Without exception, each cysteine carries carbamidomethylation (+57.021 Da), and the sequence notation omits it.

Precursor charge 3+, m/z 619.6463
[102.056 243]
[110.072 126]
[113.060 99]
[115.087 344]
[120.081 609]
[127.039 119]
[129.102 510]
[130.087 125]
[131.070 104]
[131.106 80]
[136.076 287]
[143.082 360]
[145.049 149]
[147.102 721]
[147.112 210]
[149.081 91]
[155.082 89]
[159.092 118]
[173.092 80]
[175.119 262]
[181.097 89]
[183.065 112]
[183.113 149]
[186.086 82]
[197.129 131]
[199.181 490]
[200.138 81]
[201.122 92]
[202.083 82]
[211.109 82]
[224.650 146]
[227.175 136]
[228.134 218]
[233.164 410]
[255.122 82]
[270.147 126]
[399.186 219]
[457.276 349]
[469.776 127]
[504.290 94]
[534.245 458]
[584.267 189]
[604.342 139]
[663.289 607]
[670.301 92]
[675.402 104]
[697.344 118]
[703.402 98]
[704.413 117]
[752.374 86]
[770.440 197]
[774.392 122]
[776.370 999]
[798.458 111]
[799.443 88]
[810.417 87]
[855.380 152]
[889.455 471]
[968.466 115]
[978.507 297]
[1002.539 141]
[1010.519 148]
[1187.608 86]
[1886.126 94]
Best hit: AAEPTAEGQIIIECQAR, almost certain, 99%
Elemental formula: C77H129N23O28S | Monoisotopic mass: 1855.9098 Da | Mass error: +3.9 ppm | Explained intensity: 37% | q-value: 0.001 | Species: Chlamydomonas reinhardtii | Measured neutral mass: 1855.917 Da
Ions assigned: 102.056 (imm. E); 115.087 (a2); 143.082 (b2); 175.119 (y1); 270.147 (internal PTA); 399.186 (internal AEPT); 534.245 (y4); 584.267 (internal PTAEGQ); 663.289 (y5); 670.301 (b7); 776.370 (y6); 855.380 (b9); 889.455 (y7); 968.466 (b10); 1002.539 (y8); 1187.608 (y10)

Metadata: The biological source of the sample is Chlamydomonas reinhardtii. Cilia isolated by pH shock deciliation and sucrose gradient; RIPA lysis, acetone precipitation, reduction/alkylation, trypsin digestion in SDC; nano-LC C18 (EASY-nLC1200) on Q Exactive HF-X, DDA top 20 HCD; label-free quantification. The sample: strain: 21gr (CC-1690, mt+); genotype: wild type; material: cilia. Proteins were proteolysed with trypsin. Fragmented using HCD.